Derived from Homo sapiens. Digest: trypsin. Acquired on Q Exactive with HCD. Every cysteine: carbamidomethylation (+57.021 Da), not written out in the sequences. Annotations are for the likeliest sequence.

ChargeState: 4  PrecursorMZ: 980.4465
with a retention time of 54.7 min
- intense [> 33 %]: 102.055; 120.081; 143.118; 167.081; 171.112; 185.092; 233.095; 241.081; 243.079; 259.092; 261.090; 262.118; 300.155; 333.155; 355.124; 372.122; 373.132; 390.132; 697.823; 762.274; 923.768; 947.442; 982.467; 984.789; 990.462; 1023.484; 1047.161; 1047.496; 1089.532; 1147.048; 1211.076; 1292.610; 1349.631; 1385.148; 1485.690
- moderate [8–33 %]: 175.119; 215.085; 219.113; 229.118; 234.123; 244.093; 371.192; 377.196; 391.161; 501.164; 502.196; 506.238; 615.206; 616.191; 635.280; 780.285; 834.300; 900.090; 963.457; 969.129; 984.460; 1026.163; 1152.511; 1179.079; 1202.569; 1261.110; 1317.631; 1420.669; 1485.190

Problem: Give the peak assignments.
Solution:
m/z 175.119: y1+
m/z 377.196: y3+
m/z 506.238: y4+
m/z 635.280: y5+
m/z 1152.511: y9+
m/z 697.823: y11++
m/z 982.467: y16++
m/z 1089.532: y18++
m/z 1147.048: y19++
m/z 1211.076: y20++
m/z 1292.610: y21++
m/z 1349.631: y22++
m/z 900.090: y22+++
m/z 1385.148: y23++
m/z 923.768: y23+++
m/z 1420.669: y24++
m/z 947.442: y24+++
m/z 1485.190: y25++
m/z 990.462: y25+++
m/z 1023.484: y26+++
m/z 1047.161: y27+++
m/z 261.090: b2+
m/z 390.132: b3+
m/z 780.285: b6+
m/z 1179.079: y20-CH4SO++
m/z 1202.569: y20-NH3++
m/z 1317.631: y22-CH4SO++
m/z 243.079: b2-H2O+
m/z 372.122: b3-H2O+
m/z 501.164: b4-H2O+
m/z 615.206: b5-H2O+
m/z 616.191: b5-NH3+
m/z 762.274: b6-H2O+
m/z 834.300: b7-NH3+
m/z 102.055: a1+
m/z 233.095: a2+
m/z 143.118: int AV-CO
m/z 171.112: int AV
m/z 219.113: int FA
m/z 229.118: int VE
m/z 234.123: int NF-CO
m/z 241.081: int EE-H2O
m/z 244.093: int EN
m/z 259.092: int EE
m/z 262.118: int NF
m/z 300.155: int AVE
m/z 333.155: int NFA
m/z 355.124: int EEN-H2O
m/z 371.192: int EIQ
m/z 373.132: int EEN
m/z 391.161: int ENF
m/z 120.081: immonium F
m/z 1047.496: y27+++ 13C
m/z 1485.690: y25++ 13C

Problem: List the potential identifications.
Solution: EMEENFAVEAANYQDTIGRLQDEIQNM(+15.99)KEEMAR
Estimated probability: 0.99

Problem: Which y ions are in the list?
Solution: y1, y3, y4, y5, y9, y11, y16, y18, y19, y20, y21, y22, y23, y24, y25, y26 and y27.